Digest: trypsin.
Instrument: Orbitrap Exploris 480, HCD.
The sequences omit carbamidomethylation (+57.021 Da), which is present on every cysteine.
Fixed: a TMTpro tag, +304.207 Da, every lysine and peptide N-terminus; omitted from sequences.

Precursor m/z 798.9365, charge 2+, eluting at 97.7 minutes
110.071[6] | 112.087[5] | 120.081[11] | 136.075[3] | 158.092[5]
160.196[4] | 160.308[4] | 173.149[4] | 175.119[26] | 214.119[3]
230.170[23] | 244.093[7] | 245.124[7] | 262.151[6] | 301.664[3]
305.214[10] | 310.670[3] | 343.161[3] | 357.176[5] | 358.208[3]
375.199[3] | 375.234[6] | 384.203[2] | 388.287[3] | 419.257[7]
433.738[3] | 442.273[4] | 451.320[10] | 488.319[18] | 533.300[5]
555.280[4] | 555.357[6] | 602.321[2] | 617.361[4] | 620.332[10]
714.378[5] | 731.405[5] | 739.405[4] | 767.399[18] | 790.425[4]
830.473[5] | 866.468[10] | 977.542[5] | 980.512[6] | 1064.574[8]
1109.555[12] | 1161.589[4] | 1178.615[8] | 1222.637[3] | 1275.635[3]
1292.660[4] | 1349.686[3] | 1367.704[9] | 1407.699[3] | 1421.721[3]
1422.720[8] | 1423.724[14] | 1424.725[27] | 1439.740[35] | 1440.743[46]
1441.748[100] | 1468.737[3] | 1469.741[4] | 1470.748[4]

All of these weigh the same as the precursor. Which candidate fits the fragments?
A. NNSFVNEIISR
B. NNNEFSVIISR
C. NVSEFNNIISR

Which one? A, NNSFVNEIISR. Ion types: b and y; matched: 18 for A, 10 for B and 8 for C.

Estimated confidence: high, 99%
Ions assigned: y1 (175.119); y2 (262.151); y3 (375.234); y4 (488.319); y5 (617.361); y6 (731.405); y7 (830.473); y8 (977.542); y9 (1064.574); y10 (1178.615); b1 (419.257); b2 (533.300); b3 (620.332); b4 (767.399); b5 (866.468); b6 (980.512); b7 (1109.555); b8 (1222.637); y1-NH3 (158.092); y2-NH3 (245.124); y3-NH3 (358.208); y6-NH3 (714.378); y10-NH3 (1161.589); b3-H2O (602.321); a4 (739.405); p-NH3++ (790.425); VNE internal (343.161); NEI internal (357.176); imm(R-NH3) (112.087); imm(F) (120.081); cleaved tag (305.214)